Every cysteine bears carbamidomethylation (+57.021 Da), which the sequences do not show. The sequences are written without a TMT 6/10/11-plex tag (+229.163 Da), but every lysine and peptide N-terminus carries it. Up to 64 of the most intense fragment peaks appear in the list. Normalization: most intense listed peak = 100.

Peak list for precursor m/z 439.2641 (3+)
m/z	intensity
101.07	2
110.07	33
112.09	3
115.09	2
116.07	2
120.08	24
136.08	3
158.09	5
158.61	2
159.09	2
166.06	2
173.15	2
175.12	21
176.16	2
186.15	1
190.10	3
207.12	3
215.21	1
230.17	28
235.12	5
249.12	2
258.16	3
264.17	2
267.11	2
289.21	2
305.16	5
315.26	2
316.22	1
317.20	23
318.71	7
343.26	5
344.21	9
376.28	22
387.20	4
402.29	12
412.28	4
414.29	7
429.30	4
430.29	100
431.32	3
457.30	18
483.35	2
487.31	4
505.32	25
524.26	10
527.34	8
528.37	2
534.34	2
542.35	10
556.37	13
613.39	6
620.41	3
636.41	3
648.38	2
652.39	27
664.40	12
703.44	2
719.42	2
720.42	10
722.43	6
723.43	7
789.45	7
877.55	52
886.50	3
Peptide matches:
#1 SLPHFEK (firm)
Molecular formula: C56[13C]8H100N12[15N]2O15 | Calculated mass: 1314.7702 Da | Explained intensity: 57% | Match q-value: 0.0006 | Protein match: DNA-directed RNA polymerase III subunit RPC1 (POLR3A, O14802) | Residues: 817-823 | Organism: Homo sapiens
Peak identities:
| m/z | ion |
|---|---|
| 110.07 | immonium H |
| 120.08 | immonium F |
| 207.12 | internal-PH-CO |
| 230.17 | intact tag |
| 235.12 | internal-PH |
| 289.21 | a1 |
| 317.20 | b1 |
| 376.28 | y1 |
| 402.29 | a2 |
| 412.28 | b2-H2O |
| 430.29 | b2 |
| 487.31 | y2-H2O |
| 505.32 | y2 |
| 527.34 | b3 |
| 636.41 | a4 |
| 652.39 | y3 |
| 664.40 | b4 |
| 789.45 | y4 |
| 886.50 | y5 |

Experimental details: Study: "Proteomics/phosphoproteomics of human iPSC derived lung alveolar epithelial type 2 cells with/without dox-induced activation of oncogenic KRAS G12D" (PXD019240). Taxon: Homo sapiens. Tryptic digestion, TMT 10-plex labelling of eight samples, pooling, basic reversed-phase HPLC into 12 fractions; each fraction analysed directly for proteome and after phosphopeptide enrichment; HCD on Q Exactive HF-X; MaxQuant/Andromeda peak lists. Sample details: strain: iPSC line with NKX2-1 GFP and SFTPC tdTomato reporters; material: iPSC-derived alveolar epithelial type 2 cells; genotype: doxycycline-inducible KRAS G12D in AAVS1; extract: whole proteome; tmt mix: doxycycline vs vehicle. Enzymatic digestion was performed using trypsin. Recorded on Q Exactive HF-X. Charge deconvolution was applied to those fragments whose charge was readable.